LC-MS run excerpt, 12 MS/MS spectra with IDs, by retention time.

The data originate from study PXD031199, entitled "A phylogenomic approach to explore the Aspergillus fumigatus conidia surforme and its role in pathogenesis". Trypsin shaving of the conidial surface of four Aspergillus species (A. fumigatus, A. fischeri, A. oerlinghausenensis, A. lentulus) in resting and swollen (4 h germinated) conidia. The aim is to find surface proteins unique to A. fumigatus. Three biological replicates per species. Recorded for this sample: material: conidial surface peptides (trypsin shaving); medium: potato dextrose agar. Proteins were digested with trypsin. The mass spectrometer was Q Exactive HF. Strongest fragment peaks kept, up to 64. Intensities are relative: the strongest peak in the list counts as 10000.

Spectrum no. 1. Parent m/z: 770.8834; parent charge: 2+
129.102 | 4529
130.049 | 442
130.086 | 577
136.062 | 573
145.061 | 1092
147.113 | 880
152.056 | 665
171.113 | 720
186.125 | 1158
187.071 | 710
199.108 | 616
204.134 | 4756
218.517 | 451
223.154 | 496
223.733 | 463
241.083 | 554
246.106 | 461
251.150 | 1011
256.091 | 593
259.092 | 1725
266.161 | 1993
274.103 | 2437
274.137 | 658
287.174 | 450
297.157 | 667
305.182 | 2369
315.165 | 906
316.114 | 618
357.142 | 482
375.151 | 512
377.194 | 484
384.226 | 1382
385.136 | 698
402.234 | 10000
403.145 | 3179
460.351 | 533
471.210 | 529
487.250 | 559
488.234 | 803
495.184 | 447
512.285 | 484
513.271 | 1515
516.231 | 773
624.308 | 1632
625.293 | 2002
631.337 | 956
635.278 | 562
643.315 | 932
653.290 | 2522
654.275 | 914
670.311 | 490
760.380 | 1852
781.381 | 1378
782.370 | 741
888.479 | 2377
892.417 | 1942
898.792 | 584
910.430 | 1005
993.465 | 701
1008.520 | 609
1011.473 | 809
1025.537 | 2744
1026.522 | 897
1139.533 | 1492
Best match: SGEELHKETQPTGK (prob. 0.99)
Fragment matches: 129.102 y1-H2O; 130.086 y1-NH3; 145.061 b2; 147.113 y1; 171.113 internal PT-CO; 186.125 y2-H2O; 187.071 internal GE; 199.108 internal PT; 204.134 y2; 223.154 internal LH-CO; 241.083 internal EE-H2O; 246.106 a3; 251.150 internal LH; 256.091 b3-H2O; 259.092 internal EE; 266.161 internal HK; 274.103 b3; 287.174 y3-H2O; 305.182 y3; 316.114 internal GEE; 375.151 a4; 384.226 y4-H2O; 385.136 b4-H2O; 402.234 y4; 403.145 b4; 487.250 internal KETQ; 488.234 a5; 512.285 y5-H2O; 513.271 y9^2; 516.231 b5; 625.293 a6; 631.337 y6; 635.278 b6-H2O; 653.290 b6; 760.380 y7; 781.381 b7; 888.479 y8; 892.417 b8-H2O; 910.430 b8; 993.465 b9-H2O; 1008.520 y9-NH3; 1011.473 b9; 1025.537 y9; 1139.533 b10

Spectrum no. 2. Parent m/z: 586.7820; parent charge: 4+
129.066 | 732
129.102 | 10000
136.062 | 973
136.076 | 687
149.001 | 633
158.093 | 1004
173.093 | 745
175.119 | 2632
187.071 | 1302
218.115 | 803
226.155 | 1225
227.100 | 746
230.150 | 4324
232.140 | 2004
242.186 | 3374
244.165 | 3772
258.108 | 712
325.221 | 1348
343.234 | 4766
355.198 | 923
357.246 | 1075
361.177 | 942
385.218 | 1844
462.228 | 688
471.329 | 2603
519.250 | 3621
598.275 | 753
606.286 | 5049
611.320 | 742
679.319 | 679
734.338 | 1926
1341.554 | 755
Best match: KPEPAEAKAEGATSGGEGASGTEGR (prob. 0.90)
Fragment matches: 158.093 y1-NH3; 175.119 y1; 218.115 b4-NH3^2; 226.155 b2; 232.140 y2; 258.108 internal AEG; 355.198 b3; 361.177 y3; 462.228 y4; 519.250 y5; 606.286 y6; 734.338 y8

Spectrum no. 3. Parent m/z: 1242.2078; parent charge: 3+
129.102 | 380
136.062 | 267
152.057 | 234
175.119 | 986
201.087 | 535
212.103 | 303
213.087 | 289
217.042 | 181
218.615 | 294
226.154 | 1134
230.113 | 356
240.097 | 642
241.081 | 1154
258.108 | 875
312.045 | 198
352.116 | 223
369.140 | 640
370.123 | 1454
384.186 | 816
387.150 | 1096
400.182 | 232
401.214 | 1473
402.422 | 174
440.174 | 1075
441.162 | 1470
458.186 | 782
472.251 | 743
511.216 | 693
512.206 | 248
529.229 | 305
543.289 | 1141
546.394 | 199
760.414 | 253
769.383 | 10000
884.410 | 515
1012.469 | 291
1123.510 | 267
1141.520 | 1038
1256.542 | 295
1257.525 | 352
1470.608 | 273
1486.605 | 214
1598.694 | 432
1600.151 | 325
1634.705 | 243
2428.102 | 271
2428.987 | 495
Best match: QEEAAPKQEQEREQGSEQEEQDEQDPEAAPER (prob. 0.90)
Fragment matches: 175.119 y1; 201.087 internal EA; 213.087 internal DP; 226.154 internal PK; 230.113 a2; 240.097 b2-H2O; 241.081 b2-NH3; 258.108 b2; 369.140 b3-H2O; 370.123 b3-NH3; 384.186 y3-NH3; 387.150 b3; 401.214 y3; 440.174 b4-H2O; 441.162 b4-NH3; 458.186 b4; 472.251 y4; 511.216 b5-H2O; 529.229 b5; 543.289 y5; 769.383 y7; 884.410 y8; 1012.469 y9; 1123.510 y10-H2O; 1141.520 y10; 1256.542 y11; 1598.694 y27^2

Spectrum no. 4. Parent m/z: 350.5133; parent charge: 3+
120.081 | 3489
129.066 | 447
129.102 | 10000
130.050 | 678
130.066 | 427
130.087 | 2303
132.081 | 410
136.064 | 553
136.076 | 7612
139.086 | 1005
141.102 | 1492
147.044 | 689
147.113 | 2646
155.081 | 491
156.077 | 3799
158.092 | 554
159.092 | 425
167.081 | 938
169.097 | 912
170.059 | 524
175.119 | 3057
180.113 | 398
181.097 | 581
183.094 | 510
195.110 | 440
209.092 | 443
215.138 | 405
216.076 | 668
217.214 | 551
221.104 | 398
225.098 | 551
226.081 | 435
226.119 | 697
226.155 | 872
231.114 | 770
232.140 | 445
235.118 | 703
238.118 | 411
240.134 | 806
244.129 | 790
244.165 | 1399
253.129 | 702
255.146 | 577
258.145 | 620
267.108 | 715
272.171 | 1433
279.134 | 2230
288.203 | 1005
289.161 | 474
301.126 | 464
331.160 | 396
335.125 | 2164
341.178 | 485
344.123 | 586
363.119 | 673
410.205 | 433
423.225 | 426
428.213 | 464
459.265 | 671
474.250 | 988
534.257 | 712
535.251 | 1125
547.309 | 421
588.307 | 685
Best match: KDPSAQFEK (prob. 0.98)
Fragment matches: 120.081 imm. F; 129.102 y1-H2O; 130.066 y2-NH3^2; 130.087 y1-NH3; 147.113 y1; 226.119 b2-H2O; 244.129 b2; 258.145 y2-H2O; 341.178 b3; 410.205 b4-H2O; 423.225 y3; 428.213 b4; 534.257 y4-NH3

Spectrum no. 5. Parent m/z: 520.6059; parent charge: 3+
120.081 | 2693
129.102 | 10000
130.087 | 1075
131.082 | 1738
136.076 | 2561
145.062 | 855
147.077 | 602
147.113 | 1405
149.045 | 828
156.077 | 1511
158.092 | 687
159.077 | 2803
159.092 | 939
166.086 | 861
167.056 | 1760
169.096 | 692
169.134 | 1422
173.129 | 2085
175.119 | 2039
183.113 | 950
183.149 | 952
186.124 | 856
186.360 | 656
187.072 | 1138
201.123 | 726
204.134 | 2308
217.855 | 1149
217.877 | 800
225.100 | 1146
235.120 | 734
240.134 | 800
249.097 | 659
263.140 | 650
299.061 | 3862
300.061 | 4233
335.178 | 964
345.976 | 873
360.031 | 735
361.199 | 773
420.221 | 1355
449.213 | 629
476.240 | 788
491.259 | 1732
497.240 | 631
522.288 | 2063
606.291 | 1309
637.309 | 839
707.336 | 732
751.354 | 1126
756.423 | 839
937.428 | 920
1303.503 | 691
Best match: KIVTEAGGPTDASASR (prob. 0.90)
Fragment matches: 158.092 y1-NH3; 175.119 y1; 420.221 y4; 491.259 y5; 606.291 y6; 707.336 y7; 756.423 b8

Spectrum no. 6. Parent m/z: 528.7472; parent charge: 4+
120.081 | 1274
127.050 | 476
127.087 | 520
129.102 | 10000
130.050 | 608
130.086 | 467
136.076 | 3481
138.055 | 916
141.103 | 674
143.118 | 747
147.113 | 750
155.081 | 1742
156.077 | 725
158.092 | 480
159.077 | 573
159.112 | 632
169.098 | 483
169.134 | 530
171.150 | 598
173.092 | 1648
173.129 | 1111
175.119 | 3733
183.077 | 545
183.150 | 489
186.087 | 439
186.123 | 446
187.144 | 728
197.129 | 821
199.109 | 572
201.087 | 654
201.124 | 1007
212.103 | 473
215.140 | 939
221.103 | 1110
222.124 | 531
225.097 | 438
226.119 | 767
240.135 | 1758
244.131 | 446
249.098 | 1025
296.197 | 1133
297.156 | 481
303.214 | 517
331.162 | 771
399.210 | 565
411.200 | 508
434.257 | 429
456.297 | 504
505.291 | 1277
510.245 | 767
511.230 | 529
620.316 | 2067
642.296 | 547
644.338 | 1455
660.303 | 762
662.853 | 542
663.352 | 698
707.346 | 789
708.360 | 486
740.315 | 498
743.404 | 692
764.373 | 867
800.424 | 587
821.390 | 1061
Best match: EAYEKGIEAEGNGGSDAMKR (prob. 0.90)
Fragment matches: 136.076 imm. Y; 158.092 y1-NH3; 173.092 a2; 175.119 y1; 183.077 b2-H2O; 201.087 b2; 303.214 y2; 411.200 y8^2; 434.257 y3; 505.291 y4; 620.316 y5; 660.303 b6-H2O; 707.346 y6; 764.373 y7; 821.390 y8

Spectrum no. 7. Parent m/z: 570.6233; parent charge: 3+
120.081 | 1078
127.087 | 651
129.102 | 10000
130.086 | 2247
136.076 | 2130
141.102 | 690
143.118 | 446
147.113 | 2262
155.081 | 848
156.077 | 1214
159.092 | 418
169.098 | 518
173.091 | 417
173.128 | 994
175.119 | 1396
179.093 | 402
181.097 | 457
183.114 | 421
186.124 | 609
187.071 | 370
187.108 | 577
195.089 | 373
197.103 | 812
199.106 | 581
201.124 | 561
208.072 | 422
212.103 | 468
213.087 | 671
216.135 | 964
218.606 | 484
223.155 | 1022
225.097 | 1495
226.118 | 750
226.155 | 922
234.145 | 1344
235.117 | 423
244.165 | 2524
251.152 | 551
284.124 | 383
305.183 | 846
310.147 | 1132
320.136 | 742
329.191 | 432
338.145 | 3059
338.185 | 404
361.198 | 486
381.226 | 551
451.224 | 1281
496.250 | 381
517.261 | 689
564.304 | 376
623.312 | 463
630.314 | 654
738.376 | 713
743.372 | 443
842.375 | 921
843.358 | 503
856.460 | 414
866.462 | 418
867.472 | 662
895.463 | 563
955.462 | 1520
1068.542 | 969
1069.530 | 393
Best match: [+42.0106]-ASHIIGNRNSTPDASK (prob. 0.90)
Fragment matches: 129.102 y1-H2O; 130.086 y1-NH3; 147.113 y1; 173.091 a2; 216.135 y2-H2O; 226.118 b4^2; 234.145 y2; 284.124 internal PDA; 305.183 y3; 310.147 a3; 320.136 b3-H2O; 338.145 b3; 451.224 b4; 517.261 y5; 564.304 b5; 630.314 y12^2

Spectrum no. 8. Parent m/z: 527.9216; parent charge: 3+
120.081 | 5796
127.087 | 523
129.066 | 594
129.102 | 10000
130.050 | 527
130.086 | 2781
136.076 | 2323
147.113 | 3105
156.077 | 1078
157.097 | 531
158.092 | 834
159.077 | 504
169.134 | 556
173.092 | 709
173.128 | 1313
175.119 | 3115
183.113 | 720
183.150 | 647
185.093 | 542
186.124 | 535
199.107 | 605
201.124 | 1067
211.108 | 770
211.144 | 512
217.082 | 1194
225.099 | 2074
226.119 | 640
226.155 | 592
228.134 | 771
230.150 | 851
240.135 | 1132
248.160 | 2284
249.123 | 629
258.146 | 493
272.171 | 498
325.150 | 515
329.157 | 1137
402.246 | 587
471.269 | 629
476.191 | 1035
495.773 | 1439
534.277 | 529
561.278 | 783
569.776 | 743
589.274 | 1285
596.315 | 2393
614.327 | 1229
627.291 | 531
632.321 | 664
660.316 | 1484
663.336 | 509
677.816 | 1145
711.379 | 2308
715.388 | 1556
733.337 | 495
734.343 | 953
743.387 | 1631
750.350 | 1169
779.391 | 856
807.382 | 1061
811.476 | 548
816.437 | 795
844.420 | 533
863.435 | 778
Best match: VQTDEELSEYGRR (prob. 0.90)
Fragment matches: 136.076 imm. Y; 158.092 y1-NH3; 175.119 y1; 211.108 b2-NH3; 228.134 b2; 534.277 y4-NH3; 569.776 y9^2; 627.291 y10^2; 677.816 y11^2; 733.337 y12-NH3^2; 750.350 y6-NH3; 863.435 y7-NH3
Probably co-isolated: RGDM[+15.9949]IAFTK [z=2] - 147.113 y1; 248.160 y2; 329.157 b3; 476.191 b4; 589.274 b5; 660.316 b6; 807.382 b7

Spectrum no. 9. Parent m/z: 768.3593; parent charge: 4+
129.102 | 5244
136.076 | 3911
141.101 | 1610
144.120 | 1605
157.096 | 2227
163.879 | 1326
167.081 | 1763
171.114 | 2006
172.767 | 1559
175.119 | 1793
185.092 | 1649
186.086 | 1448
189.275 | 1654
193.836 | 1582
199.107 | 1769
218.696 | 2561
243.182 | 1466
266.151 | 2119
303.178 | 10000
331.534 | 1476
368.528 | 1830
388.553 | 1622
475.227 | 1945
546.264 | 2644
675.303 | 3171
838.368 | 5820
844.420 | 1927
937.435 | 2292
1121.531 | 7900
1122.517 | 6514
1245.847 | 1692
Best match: PTGTQKSGSSYAGGGQSNVGQPSVYEAGDQR (prob. 0.90)
Fragment matches: 129.102 internal VG-CO; 136.076 imm. Y; 157.096 internal VG; 167.081 internal PS-H2O; 171.114 a2; 175.119 y1; 185.092 internal PS; 186.086 internal GQ; 199.107 b2; 303.178 y2; 475.227 y4; 546.264 y5; 675.303 y6; 838.368 y7; 844.420 b9; 937.435 y8; 1121.531 y10

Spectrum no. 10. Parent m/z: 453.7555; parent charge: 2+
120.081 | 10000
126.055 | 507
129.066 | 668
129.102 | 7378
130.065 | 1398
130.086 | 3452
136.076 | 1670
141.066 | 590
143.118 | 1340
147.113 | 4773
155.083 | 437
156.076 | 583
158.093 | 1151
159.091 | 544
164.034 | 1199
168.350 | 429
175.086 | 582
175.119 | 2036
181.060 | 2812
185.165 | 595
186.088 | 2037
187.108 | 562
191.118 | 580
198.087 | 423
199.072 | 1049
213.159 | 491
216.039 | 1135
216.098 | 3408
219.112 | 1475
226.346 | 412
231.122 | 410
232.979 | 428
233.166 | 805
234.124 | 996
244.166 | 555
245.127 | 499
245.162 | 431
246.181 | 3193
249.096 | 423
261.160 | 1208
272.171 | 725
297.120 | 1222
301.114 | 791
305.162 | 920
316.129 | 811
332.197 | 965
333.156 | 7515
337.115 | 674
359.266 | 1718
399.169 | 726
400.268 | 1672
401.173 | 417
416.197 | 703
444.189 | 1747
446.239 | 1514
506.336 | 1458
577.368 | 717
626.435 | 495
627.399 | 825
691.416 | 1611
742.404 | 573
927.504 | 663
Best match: SQNAFLVK (prob. 0.99)
Fragment matches: 120.081 imm. F; 129.102 y1-H2O; 130.086 y1-NH3; 147.113 y1; 198.087 b2-H2O; 199.072 b2-NH3; 216.098 b2; 245.162 y4-NH3^2; 246.181 y2; 332.197 internal AFL; 333.156 internal NAF; 359.266 y3; 401.173 b4; 446.239 internal NAFL; 506.336 y4; 577.368 y5; 691.416 y6

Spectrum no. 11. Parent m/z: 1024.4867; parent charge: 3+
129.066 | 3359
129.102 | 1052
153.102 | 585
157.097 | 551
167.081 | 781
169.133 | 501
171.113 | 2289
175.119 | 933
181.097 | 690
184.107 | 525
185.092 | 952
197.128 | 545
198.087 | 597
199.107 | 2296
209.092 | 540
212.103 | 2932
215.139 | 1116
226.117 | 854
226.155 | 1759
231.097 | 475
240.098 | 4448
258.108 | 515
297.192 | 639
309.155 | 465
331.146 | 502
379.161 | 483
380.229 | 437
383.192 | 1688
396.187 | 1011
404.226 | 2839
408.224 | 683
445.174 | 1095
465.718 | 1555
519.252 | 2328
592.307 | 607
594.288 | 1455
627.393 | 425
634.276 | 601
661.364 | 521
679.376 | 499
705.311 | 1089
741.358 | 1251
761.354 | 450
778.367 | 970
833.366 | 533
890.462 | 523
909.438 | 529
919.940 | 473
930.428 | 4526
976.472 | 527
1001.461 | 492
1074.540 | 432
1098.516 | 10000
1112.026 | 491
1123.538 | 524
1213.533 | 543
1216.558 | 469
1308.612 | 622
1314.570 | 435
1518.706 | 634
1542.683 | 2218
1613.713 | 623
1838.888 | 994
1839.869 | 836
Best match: [+42.0106]-SQPTPSPNPVGEPKAPMTDPAPQADDQTR (prob. 0.99)
Fragment matches: 129.102 internal VG-CO; 157.097 internal VG; 167.081 internal PS-H2O; 169.133 internal PV-CO; 171.113 internal PT-CO; 175.119 y1; 181.097 internal PT-H2O; 184.107 internal PN-CO; 185.092 internal PS; 197.128 internal PV; 199.107 internal PT; 212.103 internal PN; 226.117 internal QP; 226.155 internal PK; 240.098 b2-H2O; 258.108 b2; 297.192 internal PKA; 309.155 internal PNP; 383.192 internal PTPS; 396.187 internal PSPN; 404.226 y3; 408.224 internal PNPV; 445.174 internal PMTD; 465.718 y8^2; 519.252 y4; 592.307 internal PSPNPV; 594.288 internal PTPSPN; 634.276 y5; 705.311 y6; 833.366 y7; 919.940 y17^2; 930.428 y8; 1001.461 y9; 1098.516 y10; 1213.533 y11; 1216.558 y23^2; 1308.612 y25^2; 1314.570 y12; 1542.683 y14; 1613.713 y15; 1838.888 y17

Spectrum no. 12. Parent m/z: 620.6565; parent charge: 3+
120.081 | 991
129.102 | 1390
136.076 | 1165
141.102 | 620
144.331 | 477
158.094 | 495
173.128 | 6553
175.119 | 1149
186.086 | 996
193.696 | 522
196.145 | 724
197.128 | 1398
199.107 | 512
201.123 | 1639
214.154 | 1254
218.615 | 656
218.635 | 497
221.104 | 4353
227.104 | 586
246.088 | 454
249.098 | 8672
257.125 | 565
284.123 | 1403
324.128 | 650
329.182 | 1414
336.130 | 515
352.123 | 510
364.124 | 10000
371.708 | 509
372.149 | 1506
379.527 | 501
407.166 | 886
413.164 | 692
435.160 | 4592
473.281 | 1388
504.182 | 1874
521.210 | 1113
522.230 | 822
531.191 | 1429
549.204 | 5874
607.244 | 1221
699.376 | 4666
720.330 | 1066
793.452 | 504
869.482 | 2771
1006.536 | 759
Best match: SLQLPADEHGIPEIGQR (prob. 0.90)
Fragment matches: 158.094 y1-NH3; 173.128 a2; 175.119 y1; 201.123 b2; 284.123 internal PAD; 324.128 internal EHG; 329.182 b3; 413.164 internal PADE; 473.281 y4; 607.244 internal PADEHG; 699.376 y6; 869.482 y8; 1006.536 y9